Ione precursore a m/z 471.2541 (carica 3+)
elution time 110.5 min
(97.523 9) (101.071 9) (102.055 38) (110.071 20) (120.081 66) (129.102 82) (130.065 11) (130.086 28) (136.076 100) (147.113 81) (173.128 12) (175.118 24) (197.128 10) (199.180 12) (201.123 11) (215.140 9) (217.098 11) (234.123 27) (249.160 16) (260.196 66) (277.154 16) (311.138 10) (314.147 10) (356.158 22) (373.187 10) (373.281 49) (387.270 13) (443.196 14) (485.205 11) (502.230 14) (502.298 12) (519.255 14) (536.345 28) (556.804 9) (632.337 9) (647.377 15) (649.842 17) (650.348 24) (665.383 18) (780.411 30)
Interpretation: NFKEIDEYLLK (secure, 99%)
Modified residues: none
Calculated mass: 1410.7395 Da
Precursor error: +0.7 ppm
Intensity explained: 72%
Bonds covered: 7 of 10
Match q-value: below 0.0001
Matched peaks:
136.076 Y immonium
129.102 y1-H2O
147.113 y1
120.081 F immonium
260.196 y2
373.281 y3
102.055 E immonium
780.411 y6
536.345 y4
130.086 y1-NH3
234.123 a2
665.383 y5
277.154 int(YL)
249.160 int(YL-CO)
647.377 y5-H2O
502.230 b4-NH3
519.255 b4
373.187 b3-NH3
632.337 b5

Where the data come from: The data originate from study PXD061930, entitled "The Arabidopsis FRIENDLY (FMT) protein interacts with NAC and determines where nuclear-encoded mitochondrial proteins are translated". The sample comes from Arabidopsis thaliana. Seedlings grown 8 days in liquid medium, labelled 6 h with 100 µM biotin (optionally 1 h cycloheximide pre-treatment); streptavidin purification of biotinylated proteins, on-bead trypsin digestion; EASY-nLC 1000 with Q Exactive Plus. The protease used was trypsin. Instrument for these spectra: Q Exactive Plus.